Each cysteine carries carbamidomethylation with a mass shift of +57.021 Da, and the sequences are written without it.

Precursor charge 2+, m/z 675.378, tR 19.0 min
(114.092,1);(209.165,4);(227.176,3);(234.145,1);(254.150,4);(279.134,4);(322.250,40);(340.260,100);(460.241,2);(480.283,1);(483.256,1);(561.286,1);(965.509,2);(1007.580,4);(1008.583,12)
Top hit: GTLLGPLHTPESK
Posterior probability: 90%
Chemical formula: C60H100N16O19
Monoisotopic mass: 1348.7351 Da
Explained intensity: 6%
Bonds covered: 4 of 12
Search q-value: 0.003
Protein: Aldehyde dehydrogenase family 7 member B4 (ALDH7B4, Q9SYG7)
Residues: 336-348
Organism: Arabidopsis thaliana
Measured neutral mass: 1348.741 Da
Labelled peaks:
234.145 → y2
254.150 → b3-H2O
460.241 → y4
483.256 → y9 2+
561.286 → y5
965.509 → y9

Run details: Material from Arabidopsis thaliana was analysed. Conditions of this sample: strain: T87 cell line; material: cultured cells; genotype: stably expressing 3xFLAG-10xHis-NRPE1 and GFP; extract: anti-FLAG affinity purified Pol V complex; medium: JPL3 medium. The sample was digested using trypsin. Instrument used: Q Exactive. Fragmentation used: HCD.